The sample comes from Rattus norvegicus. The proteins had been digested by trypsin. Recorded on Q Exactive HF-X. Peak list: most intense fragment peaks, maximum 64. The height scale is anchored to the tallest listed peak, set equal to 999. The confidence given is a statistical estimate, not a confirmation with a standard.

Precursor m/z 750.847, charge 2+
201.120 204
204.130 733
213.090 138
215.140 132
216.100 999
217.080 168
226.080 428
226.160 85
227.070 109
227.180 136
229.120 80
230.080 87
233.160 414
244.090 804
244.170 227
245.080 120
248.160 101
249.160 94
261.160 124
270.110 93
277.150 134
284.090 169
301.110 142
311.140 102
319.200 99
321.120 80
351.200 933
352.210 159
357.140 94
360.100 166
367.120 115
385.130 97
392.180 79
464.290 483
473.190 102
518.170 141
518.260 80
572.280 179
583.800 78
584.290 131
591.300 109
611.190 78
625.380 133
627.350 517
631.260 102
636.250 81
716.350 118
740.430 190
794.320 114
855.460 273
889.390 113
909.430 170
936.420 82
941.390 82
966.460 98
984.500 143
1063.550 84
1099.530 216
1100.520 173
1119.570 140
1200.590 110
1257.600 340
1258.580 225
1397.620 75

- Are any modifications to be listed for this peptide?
  No modification to report.

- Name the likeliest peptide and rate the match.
  NEGTDEDIYLFGK
P(correct): 99%

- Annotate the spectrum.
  {"351.200": "y_3", "464.290": "y_4", "627.350": "y_5", "740.430": "y_6", "855.460": "y_7", "984.500": "y_8", "1099.530": "y_9", "1200.590": "y_10", "1257.600": "y_11", "244.090": "b_2", "301.110": "b_3", "226.080": "b_2-H2O", "227.070": "b_2-NH3", "284.090": "b_3-NH3", "385.130": "b_4-NH3", "216.100": "a_2", "217.080": "int. TD", "229.120": "int. DI", "261.160": "int. LF", "392.180": "int. DIY", "473.190": "int. DEDI"}